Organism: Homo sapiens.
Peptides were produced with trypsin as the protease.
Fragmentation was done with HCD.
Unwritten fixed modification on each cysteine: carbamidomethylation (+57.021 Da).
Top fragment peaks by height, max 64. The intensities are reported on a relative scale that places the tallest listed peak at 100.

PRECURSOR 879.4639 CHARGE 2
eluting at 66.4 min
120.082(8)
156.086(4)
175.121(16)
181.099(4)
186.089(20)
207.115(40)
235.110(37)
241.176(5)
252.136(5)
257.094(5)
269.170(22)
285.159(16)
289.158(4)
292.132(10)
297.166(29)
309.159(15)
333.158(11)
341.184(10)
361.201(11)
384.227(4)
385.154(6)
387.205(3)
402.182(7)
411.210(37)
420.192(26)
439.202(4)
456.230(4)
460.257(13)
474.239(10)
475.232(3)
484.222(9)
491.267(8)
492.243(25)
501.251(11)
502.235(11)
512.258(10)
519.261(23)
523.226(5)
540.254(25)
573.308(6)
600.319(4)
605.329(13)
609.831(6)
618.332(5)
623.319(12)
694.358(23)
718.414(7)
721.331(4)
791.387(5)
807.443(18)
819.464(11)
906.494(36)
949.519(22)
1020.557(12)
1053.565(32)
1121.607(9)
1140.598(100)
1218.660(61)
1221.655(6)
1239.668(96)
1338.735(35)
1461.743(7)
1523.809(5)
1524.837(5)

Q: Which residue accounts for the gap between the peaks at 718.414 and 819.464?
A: The match is threonine (T): gap 101.050, residue mass 101.048.

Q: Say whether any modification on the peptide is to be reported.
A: Negative.

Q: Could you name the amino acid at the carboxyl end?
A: R = arginine.

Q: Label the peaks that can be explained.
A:
175.121	y_1+
361.201	y_2+
492.243	y_3+
605.329	y_4+
718.414	y_5+
819.464	y_6+
906.494	y_7+
1053.565	y_8+
1140.598	y_9+
1239.668	y_10+
1338.735	y_11+
1523.809	y_13+
235.110	b_2+
292.132	b_3+
420.192	b_4+
519.261	b_5+
618.332	b_6+
1221.655	y_10-H2O+
402.182	b_4-H2O+
501.251	b_5-H2O+
502.235	b_5-NH3+
600.319	b_6-H2O+
207.115	a_2+
491.267	a_5+
186.089	GQ internal
285.159	GQV internal
333.158	FGQ internal
384.227	GQVV internal
120.082	imm(F)

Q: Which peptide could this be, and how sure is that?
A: SFGQVVSFSTLIMWR
How sure: almost certain
Could also be: n/a

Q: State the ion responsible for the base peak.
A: At m/z 1140.598 the ion is y_9+, which denotes the last 9 residues (SFSTLIMWR), charge 1+.

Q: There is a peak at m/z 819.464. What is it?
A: What appears at m/z 819.464 is y_6+, namely the last 6 residues (TLIMWR), charge 1+.

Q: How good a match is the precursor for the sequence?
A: The calculated m/z comes out at 879.4558, for an error of +9.2 ppm.

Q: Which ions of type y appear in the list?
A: y1, y2, y3, y4, y5, y6, y7, y8, y9, y10, y11 and y13.